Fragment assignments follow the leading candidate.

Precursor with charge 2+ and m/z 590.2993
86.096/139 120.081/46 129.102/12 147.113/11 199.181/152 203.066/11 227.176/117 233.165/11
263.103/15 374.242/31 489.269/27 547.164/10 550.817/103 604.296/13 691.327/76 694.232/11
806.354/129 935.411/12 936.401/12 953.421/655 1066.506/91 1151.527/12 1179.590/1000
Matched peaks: {"imm(L/I)": 86.10, "imm(F)": 120.08, "y(1)-H2O": 129.10, "y(1)": 147.11, "a(2)": 199.18, "int(DS)": 203.07, "b(2)": 227.18, "int(FD)": 263.10, "b(3)": 374.24, "b(4)": 489.27, "y(5)": 604.30, "b(6)": 691.33, "b(7)": 806.35, "y(8)-H2O": 935.41, "y(8)-NH3": 936.40, "y(8)": 953.42, "y(9)": 1066.51, "prec": 1179.59}
Assignment: ILFDSDDNIK
Match confidence: 99%
Theoretical neutral mass: 1178.5819 Da; Share of listed intensity explained: 95%; Source protein: Transmembrane protein 132B (TMEM132B, Q14DG7); Taxon: Homo sapiens; Neutral mass: 1178.584 Da; Residues the ladder does not order: N8-I9

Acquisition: The sample originates from Homo sapiens. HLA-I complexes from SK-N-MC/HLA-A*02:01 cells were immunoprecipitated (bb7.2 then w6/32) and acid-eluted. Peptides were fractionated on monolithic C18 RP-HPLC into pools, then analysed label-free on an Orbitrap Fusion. Conditions of this sample: run type: fraction series; strain: SK-N-MC expressing HLA-A*02:01; material: cells; health: Ewing sarcoma; treatment: untreated; extract: HLA class I peptides (bb7.2 immunoprecipitation); fraction: 10. The peptides were not produced by a protease digestion step. The instrument was Orbitrap Fusion.